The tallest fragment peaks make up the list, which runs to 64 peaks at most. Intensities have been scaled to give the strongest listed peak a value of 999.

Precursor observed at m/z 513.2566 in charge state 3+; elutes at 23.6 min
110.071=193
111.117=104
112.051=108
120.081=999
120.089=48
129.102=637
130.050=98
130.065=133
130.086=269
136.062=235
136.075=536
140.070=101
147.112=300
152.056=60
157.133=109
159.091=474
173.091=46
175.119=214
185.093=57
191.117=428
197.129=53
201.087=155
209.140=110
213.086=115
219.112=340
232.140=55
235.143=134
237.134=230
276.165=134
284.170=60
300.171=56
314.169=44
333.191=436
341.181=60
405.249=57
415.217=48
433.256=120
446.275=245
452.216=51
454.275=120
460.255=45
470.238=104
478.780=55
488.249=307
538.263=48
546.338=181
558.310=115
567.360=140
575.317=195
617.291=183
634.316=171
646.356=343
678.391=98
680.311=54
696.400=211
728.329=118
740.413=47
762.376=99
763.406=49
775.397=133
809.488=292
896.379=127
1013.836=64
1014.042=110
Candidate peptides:
#1 ETKFEQEAELWK: 0.99
Mods: none; Mass error: +1.3 ppm; Cleavages seen: 7 of 11; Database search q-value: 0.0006; Source protein: Formyltetrahydrofolate deformylase (purU, A0A0H3CE68); Organism: Caulobacter vibrioides
Peak labels: 147.112: y1 | 333.191: y2 | 446.275: y3 | 575.317: y4 | 646.356: y5 | 775.397: y6 | 470.238: y11^3 | 129.102: y1-18 | 130.086: y1-17 | 213.086: b2-18 | 341.181: b3-18 | 488.249: b4-18 | 617.291: b5-18 | 314.169: int(AEL) | 120.081: F immonium | 159.091: W immonium

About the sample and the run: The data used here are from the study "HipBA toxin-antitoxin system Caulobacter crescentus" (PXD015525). Species: Caulobacter vibrioides NA1000. Recorded for this sample: strain: NA1000; material: cells; genotype: wild type; time: exponential phase; medium: PYE; extract: SCX fraction, IMAC phosphopeptide enrichment. Cleavage enzyme: trypsin. Acquired on Q Exactive with HCD.